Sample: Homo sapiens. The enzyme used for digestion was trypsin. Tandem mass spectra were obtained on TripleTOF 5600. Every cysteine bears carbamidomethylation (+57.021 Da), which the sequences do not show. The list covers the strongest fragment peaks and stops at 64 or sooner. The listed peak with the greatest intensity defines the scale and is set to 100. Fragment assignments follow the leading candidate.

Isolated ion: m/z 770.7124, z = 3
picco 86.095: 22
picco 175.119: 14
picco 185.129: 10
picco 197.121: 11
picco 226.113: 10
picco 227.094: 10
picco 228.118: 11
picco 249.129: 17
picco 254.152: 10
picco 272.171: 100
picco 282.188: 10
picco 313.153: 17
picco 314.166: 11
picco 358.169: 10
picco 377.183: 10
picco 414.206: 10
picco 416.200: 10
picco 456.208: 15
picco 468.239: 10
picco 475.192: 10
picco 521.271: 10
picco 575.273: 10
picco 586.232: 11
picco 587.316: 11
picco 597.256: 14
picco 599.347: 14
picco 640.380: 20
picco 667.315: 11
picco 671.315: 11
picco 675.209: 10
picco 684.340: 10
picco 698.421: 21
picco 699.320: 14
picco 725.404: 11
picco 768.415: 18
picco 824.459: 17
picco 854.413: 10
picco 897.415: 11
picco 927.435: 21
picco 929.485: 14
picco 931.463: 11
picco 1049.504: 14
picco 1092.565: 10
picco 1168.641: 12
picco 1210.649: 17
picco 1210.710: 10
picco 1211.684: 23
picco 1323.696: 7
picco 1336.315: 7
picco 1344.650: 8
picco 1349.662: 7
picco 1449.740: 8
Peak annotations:
272.171 → y2
86.095 → immonium L/I
698.421 → y6
1210.649 → y11
175.119 → y1
929.485 → y8
599.347 → y5
675.209 → b5
First choice: [Acetyl]-MDPECAQLLPALCAVLVDPR 90%
Mods: acetylation on the N-terminus | Formula: C99H164N26O31S3 | Calculated mass: 2309.1218 Da | Matched intensity: 29% | Bond coverage: 7 of 19 | Protein: Integrator complex assembly factor BRAT1 (BRAT1, Q6PJG6) | Protein positions: 1-20 | Observed mass: 2309.115 Da